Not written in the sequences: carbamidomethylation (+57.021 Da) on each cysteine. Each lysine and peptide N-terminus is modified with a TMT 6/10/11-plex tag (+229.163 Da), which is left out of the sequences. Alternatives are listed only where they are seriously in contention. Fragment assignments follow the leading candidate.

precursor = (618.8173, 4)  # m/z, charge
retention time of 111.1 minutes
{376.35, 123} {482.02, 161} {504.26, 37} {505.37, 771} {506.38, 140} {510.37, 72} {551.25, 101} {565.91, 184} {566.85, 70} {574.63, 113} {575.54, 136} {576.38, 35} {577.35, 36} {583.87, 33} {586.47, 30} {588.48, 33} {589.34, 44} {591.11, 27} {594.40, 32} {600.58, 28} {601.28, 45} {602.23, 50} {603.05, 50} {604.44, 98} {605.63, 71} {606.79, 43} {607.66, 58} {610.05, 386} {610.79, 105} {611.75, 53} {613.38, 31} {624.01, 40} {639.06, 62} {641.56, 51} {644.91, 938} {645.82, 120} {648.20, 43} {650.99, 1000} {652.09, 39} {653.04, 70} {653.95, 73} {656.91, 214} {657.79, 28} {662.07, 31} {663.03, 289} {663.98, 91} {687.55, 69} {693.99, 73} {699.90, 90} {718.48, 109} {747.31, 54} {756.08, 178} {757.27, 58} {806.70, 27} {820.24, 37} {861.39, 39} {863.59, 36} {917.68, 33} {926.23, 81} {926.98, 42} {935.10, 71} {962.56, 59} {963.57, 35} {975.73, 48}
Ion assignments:
376.35: y1 +K
505.37: y2 +E
604.44: y3 +V
663.03: y10²⁺
863.59: y13²⁺ +NTW
861.39: b6
718.48: b11-H2O²⁺
926.23: b15-H2O²⁺
482.02: y6²⁺ or b7²⁺
756.08: y11²⁺ or b12²⁺
506.38: y2+i
Suggested sequence: AEAFVNTWSSMGQETVEK [confident]
Molecular formula: C103[13C]8H172N24[15N]2O35S | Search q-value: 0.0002 | From protein: COMM domain-containing protein 10 (COMMD10, Q9Y6G5) | Organism: Homo sapiens | Neutral mass: 2471.240 Da

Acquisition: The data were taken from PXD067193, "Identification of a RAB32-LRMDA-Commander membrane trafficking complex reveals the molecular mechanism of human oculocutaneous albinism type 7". Sample species: Homo sapiens. The proteins underwent trypsin digestion. Precursor fragmentation: CID. MS2 resolution: low (0.5 m/z tolerance).